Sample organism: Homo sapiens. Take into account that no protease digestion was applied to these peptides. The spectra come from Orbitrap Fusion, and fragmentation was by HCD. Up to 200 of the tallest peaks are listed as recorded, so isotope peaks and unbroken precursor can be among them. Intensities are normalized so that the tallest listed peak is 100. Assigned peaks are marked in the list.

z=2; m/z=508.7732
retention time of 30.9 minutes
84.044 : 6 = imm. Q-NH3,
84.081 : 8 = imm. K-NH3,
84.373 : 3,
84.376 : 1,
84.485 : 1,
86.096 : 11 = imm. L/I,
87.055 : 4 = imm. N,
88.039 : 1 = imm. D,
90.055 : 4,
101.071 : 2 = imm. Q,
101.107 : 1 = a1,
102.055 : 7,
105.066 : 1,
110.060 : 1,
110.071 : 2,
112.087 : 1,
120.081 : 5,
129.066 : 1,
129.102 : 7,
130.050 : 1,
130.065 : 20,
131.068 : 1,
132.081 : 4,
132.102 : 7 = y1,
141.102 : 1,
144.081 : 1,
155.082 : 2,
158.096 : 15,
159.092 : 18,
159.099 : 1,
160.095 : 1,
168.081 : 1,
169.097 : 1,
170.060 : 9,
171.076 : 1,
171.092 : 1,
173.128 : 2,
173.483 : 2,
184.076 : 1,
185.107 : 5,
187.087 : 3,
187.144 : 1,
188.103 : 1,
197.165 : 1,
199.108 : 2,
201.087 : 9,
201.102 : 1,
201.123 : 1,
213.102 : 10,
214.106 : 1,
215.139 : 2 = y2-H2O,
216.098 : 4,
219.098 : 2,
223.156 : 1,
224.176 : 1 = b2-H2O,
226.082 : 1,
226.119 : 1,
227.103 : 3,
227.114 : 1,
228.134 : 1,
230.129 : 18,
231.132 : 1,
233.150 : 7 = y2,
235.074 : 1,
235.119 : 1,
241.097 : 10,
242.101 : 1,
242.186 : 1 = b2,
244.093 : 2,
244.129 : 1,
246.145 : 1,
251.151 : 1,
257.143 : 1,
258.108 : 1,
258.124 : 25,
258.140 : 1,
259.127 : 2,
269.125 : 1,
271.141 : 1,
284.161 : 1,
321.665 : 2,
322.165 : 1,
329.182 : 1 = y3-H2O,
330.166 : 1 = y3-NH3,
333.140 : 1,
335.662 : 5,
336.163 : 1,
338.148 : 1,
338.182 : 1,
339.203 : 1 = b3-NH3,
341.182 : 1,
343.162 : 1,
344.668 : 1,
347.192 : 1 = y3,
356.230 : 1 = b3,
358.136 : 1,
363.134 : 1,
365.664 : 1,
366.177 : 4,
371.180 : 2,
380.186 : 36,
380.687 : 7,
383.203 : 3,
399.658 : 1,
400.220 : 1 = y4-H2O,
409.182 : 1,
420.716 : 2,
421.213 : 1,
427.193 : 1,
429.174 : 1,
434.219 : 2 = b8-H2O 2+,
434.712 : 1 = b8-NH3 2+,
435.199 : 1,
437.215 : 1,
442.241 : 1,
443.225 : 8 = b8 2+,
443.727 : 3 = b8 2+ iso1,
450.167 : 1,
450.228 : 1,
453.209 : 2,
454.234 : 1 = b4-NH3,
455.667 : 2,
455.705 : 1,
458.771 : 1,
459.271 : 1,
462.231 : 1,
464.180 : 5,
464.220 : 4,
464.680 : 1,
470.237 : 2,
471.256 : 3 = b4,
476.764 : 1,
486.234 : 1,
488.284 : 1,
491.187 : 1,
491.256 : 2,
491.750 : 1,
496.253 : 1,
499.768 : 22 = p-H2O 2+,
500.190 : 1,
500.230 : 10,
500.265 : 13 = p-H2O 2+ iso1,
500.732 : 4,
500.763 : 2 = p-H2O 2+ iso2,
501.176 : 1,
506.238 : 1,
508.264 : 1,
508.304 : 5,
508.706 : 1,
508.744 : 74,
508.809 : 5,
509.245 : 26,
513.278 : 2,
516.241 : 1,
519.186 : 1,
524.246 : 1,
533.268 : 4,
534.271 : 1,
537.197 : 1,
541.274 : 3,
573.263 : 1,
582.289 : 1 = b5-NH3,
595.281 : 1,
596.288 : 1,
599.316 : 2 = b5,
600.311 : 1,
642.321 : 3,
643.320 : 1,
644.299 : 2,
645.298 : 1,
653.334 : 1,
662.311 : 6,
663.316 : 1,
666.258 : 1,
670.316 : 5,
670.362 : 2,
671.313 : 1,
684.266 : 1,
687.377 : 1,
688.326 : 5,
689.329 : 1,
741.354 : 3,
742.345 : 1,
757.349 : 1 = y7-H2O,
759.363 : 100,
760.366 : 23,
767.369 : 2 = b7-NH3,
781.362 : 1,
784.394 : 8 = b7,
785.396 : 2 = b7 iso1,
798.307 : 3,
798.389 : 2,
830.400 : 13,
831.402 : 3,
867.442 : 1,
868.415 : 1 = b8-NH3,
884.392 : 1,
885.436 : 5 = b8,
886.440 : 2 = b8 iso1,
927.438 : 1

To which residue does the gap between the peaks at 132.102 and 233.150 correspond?
Gap of 101.048 observed, consistent with residue mass 101.048 for threonine (T).

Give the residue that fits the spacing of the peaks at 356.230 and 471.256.
Gap of 115.026 observed, consistent with residue mass 115.027 for aspartate (D).

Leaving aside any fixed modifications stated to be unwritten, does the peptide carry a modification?
Negative.

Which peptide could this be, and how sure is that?
KLNDQANTL, secure
Likely co-fragmented peptide: SQM[Oxidation]SSFNEA/2 at m/z 508.71, with y1 90.055, b2 216.098, y2 219.098, y3 333.140, b3 363.134, b4 450.167, b5 537.197, b6 684.266, b7 798.307